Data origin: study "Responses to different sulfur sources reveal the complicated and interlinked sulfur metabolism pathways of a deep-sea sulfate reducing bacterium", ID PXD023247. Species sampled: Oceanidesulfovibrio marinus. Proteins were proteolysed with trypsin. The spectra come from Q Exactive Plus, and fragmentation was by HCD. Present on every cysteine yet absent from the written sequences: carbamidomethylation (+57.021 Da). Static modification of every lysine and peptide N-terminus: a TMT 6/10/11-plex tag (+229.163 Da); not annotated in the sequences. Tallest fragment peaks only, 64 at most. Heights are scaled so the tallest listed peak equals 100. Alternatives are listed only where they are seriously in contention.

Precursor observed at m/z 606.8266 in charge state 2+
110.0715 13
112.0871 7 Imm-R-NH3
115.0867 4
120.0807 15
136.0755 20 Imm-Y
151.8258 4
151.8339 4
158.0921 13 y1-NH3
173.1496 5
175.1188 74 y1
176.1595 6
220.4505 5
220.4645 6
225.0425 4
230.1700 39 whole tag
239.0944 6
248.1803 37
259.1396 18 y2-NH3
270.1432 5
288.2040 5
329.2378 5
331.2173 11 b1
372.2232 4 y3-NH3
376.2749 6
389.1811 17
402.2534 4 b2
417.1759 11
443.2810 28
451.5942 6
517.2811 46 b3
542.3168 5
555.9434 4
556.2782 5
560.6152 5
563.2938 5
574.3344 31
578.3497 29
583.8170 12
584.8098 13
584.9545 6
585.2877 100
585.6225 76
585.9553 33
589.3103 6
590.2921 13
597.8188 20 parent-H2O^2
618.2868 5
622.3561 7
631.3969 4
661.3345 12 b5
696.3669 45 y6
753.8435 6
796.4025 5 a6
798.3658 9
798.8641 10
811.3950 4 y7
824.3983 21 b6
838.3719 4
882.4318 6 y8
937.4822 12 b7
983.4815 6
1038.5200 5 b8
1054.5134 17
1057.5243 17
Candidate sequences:
* TAN(+0.98)SGYLTR, 0.99
PTMs: deamidation on N3 | Formula: C49[13C]4H86N13[15N]O18 | Theoretical neutral mass: 1211.6349 Da | Precursor mass error: +3.1 ppm | Bonds covered: 7 of 8 | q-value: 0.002 | Measured neutral mass: 1211.639 Da | Stretches of unproven order: S4-G5